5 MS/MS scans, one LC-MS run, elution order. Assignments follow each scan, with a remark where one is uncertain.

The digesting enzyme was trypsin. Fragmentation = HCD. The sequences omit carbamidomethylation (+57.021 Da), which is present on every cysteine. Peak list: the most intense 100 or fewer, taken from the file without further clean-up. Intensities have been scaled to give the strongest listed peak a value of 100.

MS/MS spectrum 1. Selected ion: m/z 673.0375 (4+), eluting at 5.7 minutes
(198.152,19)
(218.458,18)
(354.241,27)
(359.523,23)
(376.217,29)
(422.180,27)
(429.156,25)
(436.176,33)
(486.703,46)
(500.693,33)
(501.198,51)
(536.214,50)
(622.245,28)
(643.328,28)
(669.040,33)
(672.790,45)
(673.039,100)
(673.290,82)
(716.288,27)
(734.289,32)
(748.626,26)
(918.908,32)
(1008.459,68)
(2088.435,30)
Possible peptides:
#1 HSQHEDHEASGAEQHSGQDSGTTQK selected as M+1 | very likely, 85%
#2 HSQHEDHEASGAEQ(+0.98)HSGQDSGTTQK | long shot, 5%
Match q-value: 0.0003
Peaks accounted for, taking the likeliest candidate: 376.22 [y3] | 436.18 [b7^2+] | 500.69 [b8^2+] | 501.20 [b8^2+ M+1] | 536.21 [b9^2+] | 672.79 [p^4+] | 673.04 [p^4+ M+1] | 673.29 [p^4+ M+2] | 734.29 [b6] | 1008.46 [y10]

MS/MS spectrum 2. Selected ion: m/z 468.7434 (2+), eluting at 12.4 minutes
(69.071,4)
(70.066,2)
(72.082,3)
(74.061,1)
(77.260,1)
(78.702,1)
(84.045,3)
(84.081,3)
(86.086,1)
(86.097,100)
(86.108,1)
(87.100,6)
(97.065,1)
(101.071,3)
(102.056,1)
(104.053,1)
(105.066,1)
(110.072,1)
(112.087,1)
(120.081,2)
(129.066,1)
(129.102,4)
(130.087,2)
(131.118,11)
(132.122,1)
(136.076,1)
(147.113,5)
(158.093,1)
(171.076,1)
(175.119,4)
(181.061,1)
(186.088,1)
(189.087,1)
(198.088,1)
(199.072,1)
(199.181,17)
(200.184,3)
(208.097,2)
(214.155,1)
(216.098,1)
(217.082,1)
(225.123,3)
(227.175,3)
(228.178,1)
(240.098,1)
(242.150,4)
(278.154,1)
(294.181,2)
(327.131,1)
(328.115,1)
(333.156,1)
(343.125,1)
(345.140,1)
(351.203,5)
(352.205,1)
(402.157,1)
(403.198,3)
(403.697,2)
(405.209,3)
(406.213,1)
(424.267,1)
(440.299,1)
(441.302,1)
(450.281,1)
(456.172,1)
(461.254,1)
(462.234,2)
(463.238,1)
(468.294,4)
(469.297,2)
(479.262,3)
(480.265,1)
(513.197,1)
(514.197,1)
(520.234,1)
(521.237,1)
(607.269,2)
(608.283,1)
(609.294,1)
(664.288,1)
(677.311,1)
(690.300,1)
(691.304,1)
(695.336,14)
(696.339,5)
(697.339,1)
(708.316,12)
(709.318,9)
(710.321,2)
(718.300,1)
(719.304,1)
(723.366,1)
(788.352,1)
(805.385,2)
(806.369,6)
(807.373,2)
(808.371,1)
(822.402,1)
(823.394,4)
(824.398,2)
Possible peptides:
#1 IQSEQGFK | near certain, 99%
Error: +1.1 ppm
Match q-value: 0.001
Peaks accounted for: 84.05 [Imm-E-H2O] | 84.08 [Imm-K-NH3] | 86.10 [Imm-L/I] | 87.10 [Imm-L/I M+1] | 101.07 [Imm-Q] | 102.06 [Imm-E] | 120.08 [Imm-F] | 129.10 [y1-H2O] | 130.09 [y1-NH3] | 147.11 [y1] | 158.09 [internal-QG-CO] | 186.09 [internal-QG] | 189.09 [internal-SE-CO] | 198.09 [internal-QS-H2O] | 199.07 [internal-SE-H2O] | 214.16 [a2] | 216.10 [internal-QS] | 217.08 [internal-SE] | 225.12 [b2-NH3] | 242.15 [b2] | 294.18 [y2] | 327.13 [internal-QSE-H2O] | 333.16 [internal-QGF] | 345.14 [internal-QSE] | 351.20 [y3] | 352.21 [y3 M+1] | 403.20 [y7-H2O^2+] | 403.70 [y7-H2O^2+ M+1] | 461.25 [y4-H2O] | 462.23 [y4-NH3] | 463.24 [y4-NH3 M+1] | 479.26 [y4] | 480.27 [y4 M+1] | 695.34 [y6] | 696.34 [y6 M+1] | 697.34 [y6 M+2] | 805.39 [y7-H2O] | 806.37 [y7-NH3] | 807.37 [y7-NH3 M+1] | 808.37 [y7-NH3 M+2] | 823.39 [y7] | 824.40 [y7 M+1]

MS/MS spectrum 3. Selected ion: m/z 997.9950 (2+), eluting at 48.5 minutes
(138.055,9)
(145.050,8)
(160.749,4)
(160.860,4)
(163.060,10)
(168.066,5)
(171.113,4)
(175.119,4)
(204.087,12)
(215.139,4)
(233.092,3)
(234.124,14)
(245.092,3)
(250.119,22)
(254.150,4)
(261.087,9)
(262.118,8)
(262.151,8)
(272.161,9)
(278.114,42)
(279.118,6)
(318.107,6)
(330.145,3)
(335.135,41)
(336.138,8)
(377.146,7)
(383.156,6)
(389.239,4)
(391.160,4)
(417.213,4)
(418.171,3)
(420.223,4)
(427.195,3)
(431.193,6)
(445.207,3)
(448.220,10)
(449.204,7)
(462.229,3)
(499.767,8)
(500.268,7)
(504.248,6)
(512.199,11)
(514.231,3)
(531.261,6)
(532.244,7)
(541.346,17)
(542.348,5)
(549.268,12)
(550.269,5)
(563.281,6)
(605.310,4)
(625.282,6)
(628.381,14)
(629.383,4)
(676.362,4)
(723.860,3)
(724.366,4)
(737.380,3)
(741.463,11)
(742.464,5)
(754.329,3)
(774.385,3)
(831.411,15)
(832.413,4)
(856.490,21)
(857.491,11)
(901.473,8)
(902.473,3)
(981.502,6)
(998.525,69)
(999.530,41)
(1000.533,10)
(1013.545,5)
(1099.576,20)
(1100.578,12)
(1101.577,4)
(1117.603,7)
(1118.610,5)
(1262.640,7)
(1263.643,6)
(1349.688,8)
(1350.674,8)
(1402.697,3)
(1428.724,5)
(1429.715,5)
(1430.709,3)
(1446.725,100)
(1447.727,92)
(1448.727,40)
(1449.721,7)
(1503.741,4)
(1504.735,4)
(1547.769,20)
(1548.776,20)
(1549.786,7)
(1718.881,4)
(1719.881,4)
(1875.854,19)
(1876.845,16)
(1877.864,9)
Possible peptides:
#1 NYGLTPSYTPPQLTAESR | near certain, 99%
Error: +0.5 ppm
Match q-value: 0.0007
Peaks accounted for: 171.11 [internal-GL] | 175.12 [y1] | 215.14 [internal-LT] | 250.12 [a2] | 254.15 [internal-GLT-H2O] | 261.09 [b2-NH3] | 262.15 [y2] | 272.16 [internal-GLT] | 278.11 [b2] | 279.12 [b2 M+1] | 318.11 [b3-NH3] | 335.14 [b3] | 336.14 [b3 M+1] | 420.22 [a4] | 431.19 [b4-NH3] | 445.21 [y4-NH3] | 448.22 [b4] | 449.20 [internal-TPSY] | 462.23 [y4] | 499.77 [y9^2+] | 500.27 [y9^2+ M+1] | 531.26 [b5-H2O] | 532.24 [b5-NH3] | 549.27 [b5] | 550.27 [b5 M+1] | 563.28 [y5] | 676.36 [y6] | 723.86 [y13^2+] | 724.37 [y13^2+ M+1] | 774.39 [y14^2+] | 901.47 [y8] | 902.47 [y8 M+1] | 981.50 [y9-NH3] | 1099.58 [y10] | 1100.58 [y10 M+1] | 1101.58 [y10 M+2] | 1262.64 [y11] | 1263.64 [y11 M+1] | 1349.69 [y12] | 1428.72 [y13-H2O] | 1429.72 [y13-NH3] | 1430.71 [y13-NH3 M+1] | 1446.73 [y13] | 1447.73 [y13 M+1] | 1448.73 [y13 M+2] | 1449.72 [y13 M+3] | 1547.77 [y14] | 1548.78 [y14 M+1] | 1549.79 [y14 M+2]

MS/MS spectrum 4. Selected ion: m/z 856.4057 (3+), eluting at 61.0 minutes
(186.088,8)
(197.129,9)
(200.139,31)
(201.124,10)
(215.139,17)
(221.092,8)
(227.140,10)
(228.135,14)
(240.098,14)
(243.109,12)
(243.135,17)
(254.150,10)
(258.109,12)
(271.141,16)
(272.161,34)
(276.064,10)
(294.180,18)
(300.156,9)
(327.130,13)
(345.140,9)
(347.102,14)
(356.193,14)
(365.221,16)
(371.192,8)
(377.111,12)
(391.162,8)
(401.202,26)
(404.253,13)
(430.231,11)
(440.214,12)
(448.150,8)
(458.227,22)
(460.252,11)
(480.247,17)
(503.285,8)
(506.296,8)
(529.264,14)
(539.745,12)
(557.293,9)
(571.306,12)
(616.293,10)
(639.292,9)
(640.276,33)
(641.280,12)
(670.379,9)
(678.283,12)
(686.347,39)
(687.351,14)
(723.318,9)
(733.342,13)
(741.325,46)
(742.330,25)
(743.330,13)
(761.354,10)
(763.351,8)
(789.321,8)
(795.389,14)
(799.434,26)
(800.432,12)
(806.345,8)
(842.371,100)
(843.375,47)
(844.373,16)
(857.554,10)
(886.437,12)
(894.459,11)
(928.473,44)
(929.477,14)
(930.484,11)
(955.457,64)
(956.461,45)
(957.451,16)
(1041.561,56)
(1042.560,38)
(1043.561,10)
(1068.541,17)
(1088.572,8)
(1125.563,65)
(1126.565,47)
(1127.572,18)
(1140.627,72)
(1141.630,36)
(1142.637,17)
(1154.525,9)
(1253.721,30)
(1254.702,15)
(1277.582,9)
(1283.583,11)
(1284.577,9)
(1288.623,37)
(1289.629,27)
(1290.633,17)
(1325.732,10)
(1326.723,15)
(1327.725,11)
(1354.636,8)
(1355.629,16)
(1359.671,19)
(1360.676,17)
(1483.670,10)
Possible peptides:
#1 SAIEQSYANNQAYGLLTTCDAFK selected as M+2 | near certain, 99%
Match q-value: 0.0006
Peaks accounted for: 254.15 [b3-H2O] | 272.16 [b3] | 294.18 [y2] | 327.13 [internal-EQS-H2O] | 345.14 [internal-EQS] | 347.10 [internal-CDA] | 365.22 [y3] | 371.19 [internal-IEQ] | 377.11 [internal-TCD] | 401.20 [b4] | 448.15 [internal-TCDA] | 458.23 [internal-IEQS] | 480.25 [y4] | 529.26 [b5] | 616.29 [b6] | 640.28 [y5] | 641.28 [y5 M+1] | 723.32 [y6-H2O] | 741.33 [y6] | 742.33 [y6 M+1] | 743.33 [y6 M+2] | 761.35 [b7-H2O] | 842.37 [y7] | 843.38 [y7 M+1] | 844.37 [y7 M+2] | 955.46 [y8] | 956.46 [y8 M+1] | 1068.54 [y9] | 1125.56 [y10] | 1126.57 [y10 M+1] | 1127.57 [y10 M+2] | 1277.58 [b12] | 1288.62 [y11] | 1289.63 [y11 M+1] | 1290.63 [y11 M+2] | 1359.67 [y12] | 1360.68 [y12 M+1]

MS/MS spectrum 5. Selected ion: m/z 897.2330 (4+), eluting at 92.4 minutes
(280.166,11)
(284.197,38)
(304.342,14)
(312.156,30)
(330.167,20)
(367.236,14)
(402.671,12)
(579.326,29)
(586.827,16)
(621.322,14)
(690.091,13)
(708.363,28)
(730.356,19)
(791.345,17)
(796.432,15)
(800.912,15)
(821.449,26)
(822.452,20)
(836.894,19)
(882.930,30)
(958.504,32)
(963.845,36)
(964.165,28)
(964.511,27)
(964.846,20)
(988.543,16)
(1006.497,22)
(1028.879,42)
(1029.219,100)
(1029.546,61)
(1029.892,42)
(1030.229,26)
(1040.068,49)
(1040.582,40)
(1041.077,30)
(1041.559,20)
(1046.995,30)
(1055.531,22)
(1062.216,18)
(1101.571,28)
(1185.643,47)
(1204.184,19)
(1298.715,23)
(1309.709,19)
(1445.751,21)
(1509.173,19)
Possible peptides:
#1 AVLTDPVTATDNGLHPASGAVGQLILNHIESFLGR selected as M+2 | likely, 80%
#2 AVLTDPVTATDN(+0.98)GLHPASGAVGQLILNHIESFLGR selected as M+1 | long shot, 10%
Peaks accounted for, taking the likeliest candidate: 284.20 [b3] | 312.16 [internal-DPV] | 330.17 [internal-LTD] | 367.24 [b4-H2O] | 579.33 [y5] | 708.36 [y6] | 821.45 [y7] | 822.45 [y7 M+1] | 958.50 [y8] | 1028.88 [y30^3+] | 1029.22 [y30^3+ M+1] | 1029.55 [y30^3+ M+2] | 1040.07 [y20^2+] | 1055.53 [y9-NH3] | 1185.64 [y10] | 1298.72 [y11]